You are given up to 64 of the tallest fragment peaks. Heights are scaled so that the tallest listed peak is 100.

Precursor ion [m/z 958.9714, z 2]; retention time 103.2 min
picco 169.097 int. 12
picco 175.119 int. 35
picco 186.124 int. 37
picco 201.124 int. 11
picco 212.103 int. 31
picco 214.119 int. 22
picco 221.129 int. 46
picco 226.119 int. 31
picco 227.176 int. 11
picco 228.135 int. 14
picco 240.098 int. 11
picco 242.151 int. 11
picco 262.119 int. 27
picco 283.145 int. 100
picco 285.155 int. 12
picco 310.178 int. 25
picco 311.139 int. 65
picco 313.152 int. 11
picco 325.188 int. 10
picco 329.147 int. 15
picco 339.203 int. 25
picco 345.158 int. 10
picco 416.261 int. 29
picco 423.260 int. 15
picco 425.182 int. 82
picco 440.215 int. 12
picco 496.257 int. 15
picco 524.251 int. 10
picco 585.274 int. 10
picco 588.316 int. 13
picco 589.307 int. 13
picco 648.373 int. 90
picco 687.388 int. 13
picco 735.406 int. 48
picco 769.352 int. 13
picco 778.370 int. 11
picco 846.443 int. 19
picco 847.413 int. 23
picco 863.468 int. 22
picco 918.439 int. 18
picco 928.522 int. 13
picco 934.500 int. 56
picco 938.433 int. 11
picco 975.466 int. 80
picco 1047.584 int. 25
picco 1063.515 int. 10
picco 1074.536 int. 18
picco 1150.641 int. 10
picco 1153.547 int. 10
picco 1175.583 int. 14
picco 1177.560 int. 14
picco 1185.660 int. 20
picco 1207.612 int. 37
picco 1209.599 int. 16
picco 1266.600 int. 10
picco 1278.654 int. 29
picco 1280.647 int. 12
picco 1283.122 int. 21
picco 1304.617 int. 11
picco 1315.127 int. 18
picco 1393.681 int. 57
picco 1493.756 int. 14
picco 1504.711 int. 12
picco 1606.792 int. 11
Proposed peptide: YFGRDAC(+57.02)LAQSPQLYK
Match confidence: almost certain, 99%
Modifications: carbamidomethylation on C7; Chemical formula: C86H129N23O25S; Explained intensity: 41%; Bond coverage: 11 of 15; Measured neutral mass: 1915.928 Da
Assignments:
283.145  a2
648.373  y5
311.139  b2
1393.681  y12
934.500  y8
735.406  y6
1207.612  y10
1278.654  y11
1047.584  y9
339.203  internal PQL
310.178  y2
863.468  y7
846.443  y7-17
423.260  y3
1606.792  y14
313.152  internal QSP
345.158  internal AC(+57.02)L

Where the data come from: The protease used was trypsin. Instrument for these spectra: Q Exactive.